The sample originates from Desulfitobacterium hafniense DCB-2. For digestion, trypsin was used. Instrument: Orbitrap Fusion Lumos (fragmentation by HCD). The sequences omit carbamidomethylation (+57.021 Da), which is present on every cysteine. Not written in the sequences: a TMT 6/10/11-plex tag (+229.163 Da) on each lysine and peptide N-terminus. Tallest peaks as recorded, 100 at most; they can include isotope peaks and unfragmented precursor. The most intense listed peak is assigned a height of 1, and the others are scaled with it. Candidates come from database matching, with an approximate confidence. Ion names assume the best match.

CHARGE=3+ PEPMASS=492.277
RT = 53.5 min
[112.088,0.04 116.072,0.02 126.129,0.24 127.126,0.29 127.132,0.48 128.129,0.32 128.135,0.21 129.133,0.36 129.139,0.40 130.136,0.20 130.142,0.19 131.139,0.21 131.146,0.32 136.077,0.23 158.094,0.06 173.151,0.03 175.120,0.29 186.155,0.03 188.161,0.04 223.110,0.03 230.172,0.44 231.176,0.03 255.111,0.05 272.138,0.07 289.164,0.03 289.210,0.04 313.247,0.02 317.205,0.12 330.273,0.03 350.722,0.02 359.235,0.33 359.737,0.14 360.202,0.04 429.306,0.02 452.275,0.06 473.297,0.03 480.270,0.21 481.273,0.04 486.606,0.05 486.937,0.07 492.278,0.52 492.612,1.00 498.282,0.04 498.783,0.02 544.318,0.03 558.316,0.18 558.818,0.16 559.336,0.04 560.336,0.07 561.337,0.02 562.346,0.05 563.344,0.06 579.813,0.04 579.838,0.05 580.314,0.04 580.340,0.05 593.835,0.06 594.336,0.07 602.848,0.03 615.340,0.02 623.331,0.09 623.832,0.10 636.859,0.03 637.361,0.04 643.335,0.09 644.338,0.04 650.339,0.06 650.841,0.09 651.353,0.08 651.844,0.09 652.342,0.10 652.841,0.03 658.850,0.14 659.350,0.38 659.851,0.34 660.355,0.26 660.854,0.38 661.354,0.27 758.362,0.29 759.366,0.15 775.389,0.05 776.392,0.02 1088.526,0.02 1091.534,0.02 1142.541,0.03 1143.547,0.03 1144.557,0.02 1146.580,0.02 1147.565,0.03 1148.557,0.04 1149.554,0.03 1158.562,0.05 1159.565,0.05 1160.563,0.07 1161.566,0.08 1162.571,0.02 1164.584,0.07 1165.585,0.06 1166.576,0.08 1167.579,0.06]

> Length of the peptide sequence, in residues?
The peptide is 8 residues long.

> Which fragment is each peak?
y1+ +R 175.120; y2+ +N 289.164; y3+ +A 360.202; y4++ +K 359.235; y6++ +YD 498.282; y7++ +Y 579.813; b1+ +S 317.205; b2+ +Y 480.270; b3+ +Y 643.335; b4+ +D 758.362; b5++ +K 558.316; b6++ +A 593.835; y1-NH3+ 158.094; y2-NH3+ 272.138; y4-NH3++ 350.722; a1+ 289.210; a2+ 452.275; a3+ 615.340; parent-NH3+++ 486.606; parent+++ 492.278; internal KA 429.306; internal DK 473.297; imm. R-NH3 112.088; imm. Y 136.077; tag ion 230.172; reporter 126.129; reporter 127.126; reporter 127.132; reporter 128.129; reporter 128.135; reporter 129.133; reporter 129.139; reporter 130.136; reporter 130.142; reporter 131.139; reporter 131.146; tag ion isotope 231.176; y4++ isotope 359.737; b2+ isotope 481.273; parent-NH3+++ isotope 486.937; y6++ isotope 498.783; b5++ isotope 558.818; y7++ isotope 580.314; b6++ isotope 594.336; b3+ isotope 644.338; b4+ isotope 759.366

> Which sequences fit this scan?
SYYDKANR, probability 99%